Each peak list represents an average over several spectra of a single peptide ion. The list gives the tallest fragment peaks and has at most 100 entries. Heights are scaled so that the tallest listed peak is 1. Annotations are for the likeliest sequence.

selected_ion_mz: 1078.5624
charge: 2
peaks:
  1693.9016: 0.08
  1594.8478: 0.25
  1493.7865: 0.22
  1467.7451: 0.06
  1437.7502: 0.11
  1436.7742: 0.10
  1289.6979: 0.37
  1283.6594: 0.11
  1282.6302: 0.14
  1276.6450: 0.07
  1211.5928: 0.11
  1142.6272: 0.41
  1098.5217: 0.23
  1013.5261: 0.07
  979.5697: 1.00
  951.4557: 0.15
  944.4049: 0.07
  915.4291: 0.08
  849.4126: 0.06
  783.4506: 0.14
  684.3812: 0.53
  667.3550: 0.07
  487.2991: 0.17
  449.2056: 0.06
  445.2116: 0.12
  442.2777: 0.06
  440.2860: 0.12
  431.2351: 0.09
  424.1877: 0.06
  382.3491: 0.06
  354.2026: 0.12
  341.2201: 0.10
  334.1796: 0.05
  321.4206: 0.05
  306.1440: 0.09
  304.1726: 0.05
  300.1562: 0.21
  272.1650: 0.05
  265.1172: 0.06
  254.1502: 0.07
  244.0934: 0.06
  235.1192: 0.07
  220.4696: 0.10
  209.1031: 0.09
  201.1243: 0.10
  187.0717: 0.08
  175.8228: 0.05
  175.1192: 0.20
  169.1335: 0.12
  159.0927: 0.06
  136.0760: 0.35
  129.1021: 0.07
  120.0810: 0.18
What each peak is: 175.1192 [y1], 431.2351 [y4], 684.3812 [y6], 783.4506 [y7], 979.5697 [y9], 1142.6272 [y10], 1289.6979 [y11], 1436.7742 [y12], 1493.7865 [y13], 1594.8478 [y14], 1693.9016 [y15], 187.0717 [b2], 300.1562 [b3], 667.3550 [y6-NH3], 445.2116 [b4-H2O], 849.4126 [b8-H2O], 272.1650 [a3], 201.1243 [int VT], 254.1502 [int PK(fo)], 306.1440 [int TGF], 334.1796 [int GIY], 120.0810 [imm F], 136.0760 [imm Y]
Putative IDs:
1) EGIYVTGFFYPVVPK(fo)GQAR 99%
Modified residues: formylation on K15 | Chemical formula: C103H150N24O27 | Share of listed intensity explained: 64% | Source protein: 2-amino-3-ketobutyrate coenzyme A ligase (kbl, P0AB77) | Taxon: Escherichia coli | Order taken from the database: E1-G2, P11-V12, P14-K15, G16-A18

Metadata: The sample was prepared from Escherichia coli. The experiment used HCD for fragmentation.